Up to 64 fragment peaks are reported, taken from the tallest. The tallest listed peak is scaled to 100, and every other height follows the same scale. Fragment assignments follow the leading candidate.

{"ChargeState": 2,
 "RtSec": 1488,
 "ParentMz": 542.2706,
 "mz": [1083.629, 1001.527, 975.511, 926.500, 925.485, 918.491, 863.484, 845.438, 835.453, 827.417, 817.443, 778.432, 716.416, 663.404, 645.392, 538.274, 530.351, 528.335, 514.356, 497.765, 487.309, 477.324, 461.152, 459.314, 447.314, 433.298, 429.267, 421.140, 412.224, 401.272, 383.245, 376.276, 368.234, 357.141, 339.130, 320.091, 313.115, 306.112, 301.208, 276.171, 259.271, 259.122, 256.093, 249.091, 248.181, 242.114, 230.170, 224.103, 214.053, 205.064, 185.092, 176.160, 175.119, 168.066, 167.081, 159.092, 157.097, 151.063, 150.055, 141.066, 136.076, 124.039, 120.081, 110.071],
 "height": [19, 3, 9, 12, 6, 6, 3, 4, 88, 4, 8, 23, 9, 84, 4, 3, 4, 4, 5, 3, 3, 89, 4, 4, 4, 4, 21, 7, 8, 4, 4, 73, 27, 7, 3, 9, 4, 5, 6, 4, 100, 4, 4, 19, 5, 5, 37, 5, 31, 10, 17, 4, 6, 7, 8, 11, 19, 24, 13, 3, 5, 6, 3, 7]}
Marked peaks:
| m/z | ion |
|---|---|
| 376.28 | y1 |
| 477.32 | y2 |
| 663.40 | y3 |
| 778.43 | y4 |
| 835.45 | y5 |
| 249.09 | b2 |
| 306.11 | b3 |
| 421.14 | b4 |
| 459.31 | y2-H2O |
| 645.39 | y3-H2O |
| 817.44 | y5-H2O |
| 918.49 | y6-CH4SO |
| 185.09 | b2-CH4SO |
| 242.11 | b3-CH4SO |
| 357.14 | b4-CH4SO |
| 205.06 | int. M(ox)G |
| 320.09 | int. M(ox)GD |
| 159.09 | imm. W |
| 230.17 | cleaved tag |
Proposed sequence: TM(ox)GDWTK(tmt)
Probability correct: 0.99
Mods: oxidation on M2 and a TMT 6/10/11-plex tag on K7 | Chemical formula: C44[13C]4H75N10[15N]O15S | Mass error: -0.3 ppm | Explained intensity: 54% | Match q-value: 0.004 | Source protein: D-alanyl-D-alanine carboxypeptidase DacF (dacF, P38422) | Organism: Bacillus subtilis | Observed mass: 1082.527 Da | Order not fixed by the main ion series: T1-M2

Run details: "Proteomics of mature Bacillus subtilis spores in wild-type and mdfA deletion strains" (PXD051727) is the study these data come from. The sample comes from Bacillus subtilis PY79. Conditions of this sample: strain: PY79; material: mature spores; extract: high pH reversed-phase peptide fraction; fraction: 2. Proteolytic enzyme: trypsin. The mass spectrometer was Orbitrap Fusion.